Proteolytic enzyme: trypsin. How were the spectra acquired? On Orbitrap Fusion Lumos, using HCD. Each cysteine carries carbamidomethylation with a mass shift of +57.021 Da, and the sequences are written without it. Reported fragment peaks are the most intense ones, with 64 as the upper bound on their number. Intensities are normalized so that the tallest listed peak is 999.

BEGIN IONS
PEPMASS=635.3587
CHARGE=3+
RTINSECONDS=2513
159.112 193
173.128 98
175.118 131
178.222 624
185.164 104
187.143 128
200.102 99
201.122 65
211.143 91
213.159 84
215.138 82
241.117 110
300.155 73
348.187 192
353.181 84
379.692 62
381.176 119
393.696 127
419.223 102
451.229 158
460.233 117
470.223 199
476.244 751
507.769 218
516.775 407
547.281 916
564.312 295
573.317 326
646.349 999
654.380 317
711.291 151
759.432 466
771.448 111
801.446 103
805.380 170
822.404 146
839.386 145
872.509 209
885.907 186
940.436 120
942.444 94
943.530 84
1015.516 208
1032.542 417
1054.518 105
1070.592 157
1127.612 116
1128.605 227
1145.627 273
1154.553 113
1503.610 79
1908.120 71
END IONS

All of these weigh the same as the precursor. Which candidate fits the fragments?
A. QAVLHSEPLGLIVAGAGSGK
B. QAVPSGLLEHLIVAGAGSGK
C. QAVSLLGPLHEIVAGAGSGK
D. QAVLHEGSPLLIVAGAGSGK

Which one? D, QAVLHEGSPLLIVAGAGSGK.

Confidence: confident
Labelled peaks: 185.16 (int VL-CO), 200.10 (b2), 211.14 (int PL), 213.16 (int VL), 348.19 (y4), 419.22 (y5), 451.23 (b9-H2O++), 460.23 (b9++), 476.24 (y6), 507.77 (b10-H2O++), 516.78 (b10++), 547.28 (y7), 564.31 (b11-H2O++), 573.32 (b11++), 646.35 (y8), 759.43 (y9), 805.38 (b8-NH3), 822.40 (b8), 872.51 (y10), 1015.52 (b10-NH3), 1032.54 (b10), 1127.61 (b11-H2O), 1128.61 (b11-NH3), 1145.63 (b11)